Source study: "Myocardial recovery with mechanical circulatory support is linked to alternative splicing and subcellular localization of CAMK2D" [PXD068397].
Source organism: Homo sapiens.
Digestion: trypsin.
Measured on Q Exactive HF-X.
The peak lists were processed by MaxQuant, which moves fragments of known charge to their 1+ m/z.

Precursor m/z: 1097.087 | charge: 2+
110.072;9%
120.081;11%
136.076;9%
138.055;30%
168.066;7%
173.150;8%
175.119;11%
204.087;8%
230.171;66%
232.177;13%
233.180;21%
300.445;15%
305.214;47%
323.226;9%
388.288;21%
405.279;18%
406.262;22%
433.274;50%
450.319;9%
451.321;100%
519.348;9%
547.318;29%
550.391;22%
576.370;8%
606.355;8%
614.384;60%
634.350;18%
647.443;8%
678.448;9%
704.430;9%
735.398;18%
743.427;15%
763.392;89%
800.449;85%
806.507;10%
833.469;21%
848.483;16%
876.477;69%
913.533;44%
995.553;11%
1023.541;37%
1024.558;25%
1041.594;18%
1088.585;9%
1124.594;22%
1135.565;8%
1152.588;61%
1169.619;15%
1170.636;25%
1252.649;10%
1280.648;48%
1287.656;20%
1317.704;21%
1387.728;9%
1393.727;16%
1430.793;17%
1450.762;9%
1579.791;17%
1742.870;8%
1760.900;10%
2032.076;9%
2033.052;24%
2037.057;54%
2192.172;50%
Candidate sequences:
1. [+304.2071]-NGGTC[+57.0215]DLLTLTEYK[+304.2071] (probable)
Elemental formula: C83[13C]14H159N19[15N]4O31S; Monoisotopic mass: 2192.1644 Da; Explained intensity: 21%; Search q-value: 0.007; Source protein: Neurogenic locus notch homolog protein 1 (NOTCH1, P46531); Measured neutral mass: 2192.159 Da; Order not fixed by the main ion series: N1-T4, C5-L8, T9-T11
Fragment annotation:
451.32 → y1
614.38 → y2
743.43 → y3
634.35 → b4
1135.57 → b8
1450.76 → b11
1579.79 → b12
1742.87 → b13
1041.59 → y6-NH3
606.36 → a4
1088.59 → parent-NH3 2+
136.08 → immonium Y
305.21 → tag ion